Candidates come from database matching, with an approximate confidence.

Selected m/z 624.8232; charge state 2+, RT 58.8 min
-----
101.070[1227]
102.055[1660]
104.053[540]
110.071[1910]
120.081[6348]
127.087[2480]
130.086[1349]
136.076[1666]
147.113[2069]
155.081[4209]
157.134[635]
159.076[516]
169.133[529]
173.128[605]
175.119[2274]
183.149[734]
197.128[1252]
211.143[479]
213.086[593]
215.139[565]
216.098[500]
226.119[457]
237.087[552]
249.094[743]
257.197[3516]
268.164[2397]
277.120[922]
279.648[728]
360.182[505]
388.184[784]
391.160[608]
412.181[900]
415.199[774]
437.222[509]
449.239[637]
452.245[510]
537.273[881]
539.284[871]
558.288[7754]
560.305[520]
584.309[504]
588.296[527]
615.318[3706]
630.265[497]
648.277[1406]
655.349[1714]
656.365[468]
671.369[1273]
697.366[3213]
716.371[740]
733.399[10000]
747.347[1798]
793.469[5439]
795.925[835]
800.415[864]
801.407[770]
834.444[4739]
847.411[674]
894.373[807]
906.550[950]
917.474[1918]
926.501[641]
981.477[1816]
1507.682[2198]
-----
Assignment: GPLM(ox)TPVGTGFR (99%)
Chemical formula: C55H89N15O16S
Calculated monoisotopic mass: 1247.6332 Da
Share of listed intensity explained: 38%
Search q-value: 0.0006
Ions assigned:
-----
101.070[1227] <?>
102.055[1660] <?>
104.053[540] <imm. M>
110.071[1910] <?>
120.081[6348] <imm. F>
127.087[2480] <a2>
130.086[1349] <?>
136.076[1666] <?>
147.113[2069] <?>
155.081[4209] <b2>
157.134[635] <?>
159.076[516] <?>
169.133[529] <?>
173.128[605] <?>
175.119[2274] <y1>
183.149[734] <?>
197.128[1252] <?>
211.143[479] <?>
213.086[593] <?>
215.139[565] <?>
216.098[500] <GTG internal>
226.119[457] <?>
237.087[552] <?>
249.094[743] <?>
257.197[3516] <?>
268.164[2397] <b3>
277.120[922] <?>
279.648[728] <?>
360.182[505] <?>
388.184[784] <?>
391.160[608] <?>
412.181[900] <?>
415.199[774] <b4>
437.222[509] <?>
449.239[637] <?>
452.245[510] <b5-CH4SO>
537.273[881] <y5>
539.284[871] <?>
558.288[7754] <?>
560.305[520] <?>
584.309[504] <?>
588.296[527] <?>
615.318[3706] <?>
630.265[497] <?>
648.277[1406] <?>
655.349[1714] <PLM(ox)TPV internal>
656.365[468] <?>
671.369[1273] <?>
697.366[3213] <?>
716.371[740] <y7-NH3>
733.399[10000] <y7>
747.347[1798] <?>
793.469[5439] <?>
795.925[835] <?>
800.415[864] <?>
801.407[770] <?>
834.444[4739] <y8>
847.411[674] <?>
894.373[807] <?>
906.550[950] <?>
917.474[1918] <?>
926.501[641] <?>
981.477[1816] <y9>
1507.682[2198] <?>
-----

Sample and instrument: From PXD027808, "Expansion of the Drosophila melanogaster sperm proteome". This one is from Drosophila melanogaster. Experimental condition: strain: w1118; material: sperm from seminal vesicles; time: 7 days old; medium: cornmeal medium. Digested with trypsin. Data were collected on Q Exactive.